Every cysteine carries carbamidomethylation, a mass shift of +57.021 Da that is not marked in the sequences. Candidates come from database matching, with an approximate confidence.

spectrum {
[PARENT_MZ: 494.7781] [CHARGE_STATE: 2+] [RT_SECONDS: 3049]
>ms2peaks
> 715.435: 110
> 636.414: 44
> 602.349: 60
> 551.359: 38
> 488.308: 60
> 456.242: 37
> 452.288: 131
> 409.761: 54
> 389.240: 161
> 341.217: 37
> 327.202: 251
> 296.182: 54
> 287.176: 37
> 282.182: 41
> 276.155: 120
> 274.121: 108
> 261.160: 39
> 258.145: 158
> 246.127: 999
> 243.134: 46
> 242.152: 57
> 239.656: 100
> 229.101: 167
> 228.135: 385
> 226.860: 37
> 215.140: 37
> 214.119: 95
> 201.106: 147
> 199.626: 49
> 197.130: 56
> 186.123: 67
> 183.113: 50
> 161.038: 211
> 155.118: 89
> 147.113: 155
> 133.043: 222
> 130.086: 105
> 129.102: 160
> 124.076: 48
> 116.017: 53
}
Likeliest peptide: CILNVLEK
Confidence in the match: 0.99
Modified residues: only the fixed ones
Monoisotopic mass: 987.5423 Da
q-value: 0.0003
From protein: Fat body protein 2 (Pdh, Q9VV42)
Position in protein: 241-248
Observed mass: 987.542 Da
Matched peaks: y1-H2O (129.10); y1-NH3 (130.09); a1 (133.04); y1 (147.11); int NV-CO (186.12); int NV (214.12); int LE-CO (215.14); int LN (228.14); int LE (243.13); a2 (246.13); y2-H2O (258.15); b2 (274.12); y2 (276.16); int LNV (327.20); int ILN (341.22); y3 (389.24); int NVLE (456.24); y4 (488.31); y5 (602.35); y6 (715.44)

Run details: This one is from Drosophila melanogaster. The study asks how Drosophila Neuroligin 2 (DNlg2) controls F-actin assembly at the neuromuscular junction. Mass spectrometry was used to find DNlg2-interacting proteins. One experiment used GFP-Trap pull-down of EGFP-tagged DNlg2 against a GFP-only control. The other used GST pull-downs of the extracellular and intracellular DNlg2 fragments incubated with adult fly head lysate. Sample conditions: extract: affinity pull-down. Enzyme used for proteolysis: trypsin. These are HCD spectra acquired on Q Exactive.